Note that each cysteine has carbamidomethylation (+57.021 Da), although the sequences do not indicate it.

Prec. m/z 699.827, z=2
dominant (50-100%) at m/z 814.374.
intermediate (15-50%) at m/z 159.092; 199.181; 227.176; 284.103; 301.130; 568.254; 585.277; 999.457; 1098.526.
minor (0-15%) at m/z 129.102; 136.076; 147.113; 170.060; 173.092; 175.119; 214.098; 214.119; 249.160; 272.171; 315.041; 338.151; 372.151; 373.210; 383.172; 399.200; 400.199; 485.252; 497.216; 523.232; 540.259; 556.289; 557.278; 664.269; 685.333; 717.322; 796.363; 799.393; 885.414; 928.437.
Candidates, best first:
1) WNVNAPPTFHSE (prob. 99%)
Matched intensity: 63%
Cleavages seen: 6 of 11
Source protein: Biotinidase (BTD, P43251)
Location: 386-397
Species: Homo sapiens
Observed mass: 1397.639 Da
Fragment ions: 814.374 y7, 301.130 b2, 284.103 b2-NH3, 159.092 imm. W, 585.277 b5, 999.457 y9, 568.254 b5-NH3, 1098.526 y10, 400.199 b3, 885.414 y8, 717.322 y6, 372.151 y3, 214.119 internal-NV, 497.216 b4-NH3, 796.363 y7-H2O, 399.200 internal-NVNA, 383.172 b3-NH3

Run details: Taxon: Homo sapiens. Fragmentation type: HCD.